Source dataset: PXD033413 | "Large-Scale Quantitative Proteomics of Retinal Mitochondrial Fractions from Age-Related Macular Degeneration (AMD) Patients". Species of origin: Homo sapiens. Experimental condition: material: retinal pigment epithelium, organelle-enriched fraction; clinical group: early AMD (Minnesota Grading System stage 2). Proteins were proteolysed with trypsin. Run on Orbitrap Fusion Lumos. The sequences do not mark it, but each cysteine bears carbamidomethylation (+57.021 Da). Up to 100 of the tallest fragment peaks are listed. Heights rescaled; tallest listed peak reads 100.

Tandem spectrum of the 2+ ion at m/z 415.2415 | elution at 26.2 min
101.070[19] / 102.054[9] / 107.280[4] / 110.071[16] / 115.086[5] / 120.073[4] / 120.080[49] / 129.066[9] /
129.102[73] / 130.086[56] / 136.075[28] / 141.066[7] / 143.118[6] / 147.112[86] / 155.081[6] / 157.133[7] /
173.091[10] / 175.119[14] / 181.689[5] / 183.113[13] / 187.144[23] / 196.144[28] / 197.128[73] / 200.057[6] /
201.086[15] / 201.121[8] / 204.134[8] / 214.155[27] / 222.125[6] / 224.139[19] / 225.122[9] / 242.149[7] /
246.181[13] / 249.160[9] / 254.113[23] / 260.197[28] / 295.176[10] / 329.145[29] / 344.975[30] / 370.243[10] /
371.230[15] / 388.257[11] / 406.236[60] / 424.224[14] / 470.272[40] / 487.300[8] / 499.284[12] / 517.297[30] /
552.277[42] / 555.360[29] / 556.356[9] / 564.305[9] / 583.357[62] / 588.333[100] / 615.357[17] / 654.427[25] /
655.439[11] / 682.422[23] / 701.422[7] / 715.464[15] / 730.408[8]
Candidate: QLAEQIK
Chance of being right: 0.99
Modified residues: none; Theoretical neutral mass: 828.4705 Da; Precursor mass error: -2.5 ppm; Cleavages seen: 6 of 6; Precursor neutral mass: 828.468 Da
Peak identities: 147.112 y1+, 260.197 y2+, 388.257 y3+, 517.297 y4+, 588.333 y5+, 701.422 y6+, 242.149 b2+, 129.102 y1-H2O+, 130.086 y1-NH3+, 370.243 y3-H2O+, 371.230 y3-NH3+, 499.284 y4-H2O+, 224.139 b2-H2O+, 225.122 b2-NH3+, 295.176 b3-H2O+, 424.224 b4-H2O+, 552.277 b5-H2O+, 101.070 a1+, 214.155 a2+, 406.236 p-H2O++, 173.091 int. AE-CO, 201.086 int. AE, 329.145 int. AEQ, 102.054 immonium E